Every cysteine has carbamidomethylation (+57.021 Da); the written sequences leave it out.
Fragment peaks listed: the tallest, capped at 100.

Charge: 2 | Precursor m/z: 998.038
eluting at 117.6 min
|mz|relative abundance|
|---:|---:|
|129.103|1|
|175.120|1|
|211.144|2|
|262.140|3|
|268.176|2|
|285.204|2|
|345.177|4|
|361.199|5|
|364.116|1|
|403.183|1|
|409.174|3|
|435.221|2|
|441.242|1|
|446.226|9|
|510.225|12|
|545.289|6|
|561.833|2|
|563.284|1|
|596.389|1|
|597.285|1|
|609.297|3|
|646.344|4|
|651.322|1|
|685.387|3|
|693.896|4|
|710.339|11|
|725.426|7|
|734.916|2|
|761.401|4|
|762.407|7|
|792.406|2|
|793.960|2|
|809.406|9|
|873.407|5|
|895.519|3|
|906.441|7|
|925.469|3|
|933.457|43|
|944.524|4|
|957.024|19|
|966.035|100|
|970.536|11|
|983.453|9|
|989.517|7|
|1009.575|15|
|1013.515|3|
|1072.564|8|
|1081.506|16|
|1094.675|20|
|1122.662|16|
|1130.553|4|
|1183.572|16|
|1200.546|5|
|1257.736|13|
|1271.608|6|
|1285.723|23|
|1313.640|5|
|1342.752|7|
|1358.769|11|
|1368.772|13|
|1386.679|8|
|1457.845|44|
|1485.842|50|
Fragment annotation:
966.035,precursor-CH4SO(2+)
1485.842,b13
1457.845,a13
1285.723,b11
1094.675,a10
1122.662,b10
1009.575,b9
1368.772,b12-H2O
1257.736,a11
510.225,y4
710.339,y6
446.226,y4-CH4SO
809.406,y7-CH4SO
725.426,b6
989.517,precursor-NH3(2+)
873.407,y7
345.177,y3-CH4SO
646.344,y6-CH4SO
693.896,b12(2+)
609.297,y5
409.174,y3
262.140,y2
925.469,y16-NH3(2+)
685.387,b12-NH3(2+)
895.519,b8
285.204,b2
268.176,b2-NH3
734.916,b13-NH3(2+)
793.960,b14(2+)
561.833,b10(2+)
364.116,int TM(ox)D
596.389,b5
129.103,y1-H2O
Ranked matches:
1. KRPTLEGLNIYTVTM(ox)DK - 99%
Elemental formula: C87H147N23O28S; Calculated monoisotopic mass: 1994.0507 Da; Matched intensity: 65%; Backbone bonds with an ion: 11 of 16; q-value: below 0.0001; Order not fixed by the main ion series: K1-R2, P3-L5, G7-L8, D16-K17

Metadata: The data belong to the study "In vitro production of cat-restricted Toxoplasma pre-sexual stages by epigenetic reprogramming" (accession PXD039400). Species in the dataset: Homo sapiens and Toxoplasma gondii RH. Sample conditions: strain: RH AP2XII-1 mAID / AP2XI-2 mAID; material: infected human foreskin fibroblast cells; genotype: AP2XII-1 and AP2XI-2 conditional double knockdown (auxin-inducible degron); treatment: indole-3-acetic acid (AP2 depletion); time: 48 h; medium: DMEM with 10% fetal bovine serum. Proteolysis was carried out with trypsin. Spectra were acquired on Q Exactive HF.